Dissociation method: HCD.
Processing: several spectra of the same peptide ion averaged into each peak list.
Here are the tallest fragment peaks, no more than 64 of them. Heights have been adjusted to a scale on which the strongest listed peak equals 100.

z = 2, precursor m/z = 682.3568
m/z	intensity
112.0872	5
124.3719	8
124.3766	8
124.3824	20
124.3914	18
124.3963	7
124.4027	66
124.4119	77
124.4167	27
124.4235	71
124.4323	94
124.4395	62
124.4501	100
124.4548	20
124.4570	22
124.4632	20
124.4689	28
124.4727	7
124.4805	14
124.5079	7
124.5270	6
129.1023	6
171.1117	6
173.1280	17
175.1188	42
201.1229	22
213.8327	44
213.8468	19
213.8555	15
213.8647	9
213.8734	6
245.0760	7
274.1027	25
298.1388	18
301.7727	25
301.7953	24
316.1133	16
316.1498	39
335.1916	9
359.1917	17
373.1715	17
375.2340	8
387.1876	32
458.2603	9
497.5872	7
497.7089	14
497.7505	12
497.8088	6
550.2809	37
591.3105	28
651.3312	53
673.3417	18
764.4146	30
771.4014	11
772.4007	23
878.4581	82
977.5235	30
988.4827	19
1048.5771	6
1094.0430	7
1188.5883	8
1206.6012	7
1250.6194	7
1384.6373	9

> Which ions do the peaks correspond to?
335.1916: y3+ +SSK[Methyl], 550.2809: y6+ +GGT, 651.3312: y7+ +T, 764.4146: y8+ +L, 878.4581: y9+ +N, 977.5235: y10+ +V, 1250.6194: y13+ +SDA, 201.1229: b2+ +LS, 316.1498: b3+ +D, 387.1876: b4+ +A, 298.1388: b3-H2O+, 173.1280: a2+, 359.1917: a4+, 274.1027: internal SDA, 373.1715: internal SDAV

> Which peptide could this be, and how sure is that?
LSDAVNLTGGTSSK[Methyl] (almost certain, 99%)

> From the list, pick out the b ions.
b2, b3 and b4.

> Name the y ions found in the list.
y3, y6, y7, y8, y9, y10 and y13.